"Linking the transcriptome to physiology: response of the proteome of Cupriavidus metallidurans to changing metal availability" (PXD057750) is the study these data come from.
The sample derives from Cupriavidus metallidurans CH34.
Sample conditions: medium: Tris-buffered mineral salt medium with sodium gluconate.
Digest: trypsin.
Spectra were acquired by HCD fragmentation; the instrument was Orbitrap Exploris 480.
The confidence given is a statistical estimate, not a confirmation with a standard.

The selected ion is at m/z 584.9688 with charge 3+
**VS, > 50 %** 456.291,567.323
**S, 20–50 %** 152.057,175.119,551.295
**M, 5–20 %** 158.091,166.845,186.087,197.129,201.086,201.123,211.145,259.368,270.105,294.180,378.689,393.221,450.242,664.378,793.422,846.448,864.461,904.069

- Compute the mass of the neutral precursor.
  1751.885 Da, obtained as 3 × (m/z − 1.00728).

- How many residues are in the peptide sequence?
  The peptide has 16 residues.

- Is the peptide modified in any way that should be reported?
  None.

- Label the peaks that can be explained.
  {"175.119": "y1", "551.295": "y5", "864.461": "y8", "450.242": "y4", "793.422": "y7", "158.091": "a2", "664.378": "y6", "846.448": "y8-H2O", "393.221": "y3", "186.087": "b2"}

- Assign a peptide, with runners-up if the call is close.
  NAFNETVIAELTGAFR
ID confidence: near certain

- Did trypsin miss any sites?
  None present.